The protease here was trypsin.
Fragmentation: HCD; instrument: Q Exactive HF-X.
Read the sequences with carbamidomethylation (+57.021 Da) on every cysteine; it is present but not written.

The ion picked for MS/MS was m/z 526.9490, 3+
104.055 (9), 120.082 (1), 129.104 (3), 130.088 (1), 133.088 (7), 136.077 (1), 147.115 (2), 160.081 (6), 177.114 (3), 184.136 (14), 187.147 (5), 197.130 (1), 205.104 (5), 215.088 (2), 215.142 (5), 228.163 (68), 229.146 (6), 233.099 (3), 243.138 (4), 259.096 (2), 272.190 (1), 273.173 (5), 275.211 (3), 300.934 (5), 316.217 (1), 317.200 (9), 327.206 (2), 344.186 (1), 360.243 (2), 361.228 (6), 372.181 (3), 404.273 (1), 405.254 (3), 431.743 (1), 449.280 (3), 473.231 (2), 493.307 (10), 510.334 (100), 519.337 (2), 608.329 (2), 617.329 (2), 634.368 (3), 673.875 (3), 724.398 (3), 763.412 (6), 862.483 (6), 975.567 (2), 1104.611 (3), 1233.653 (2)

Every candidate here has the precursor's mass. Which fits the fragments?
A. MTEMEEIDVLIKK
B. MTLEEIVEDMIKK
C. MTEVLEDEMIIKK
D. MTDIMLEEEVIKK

Option: B; peptide: MTLEEIVEDMIKK. Matched b and y ions by option: 5 for A, 14 for B, 5 for C and 5 for D.

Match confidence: 0.99
Identified fragments:
M immonium	104.055
y1-H2O	129.104
y1-NH3	130.088
y1	147.115
a2	205.104
b2-H2O	215.088
b2	233.099
y2	275.211
y7++	431.743
y4	519.337
y10-H2O++	608.329
y10++	617.329
y5	634.368
y11++	673.875
y12++	724.398
y6	763.412
y7	862.483
y8	975.567
y9	1104.611
y10	1233.653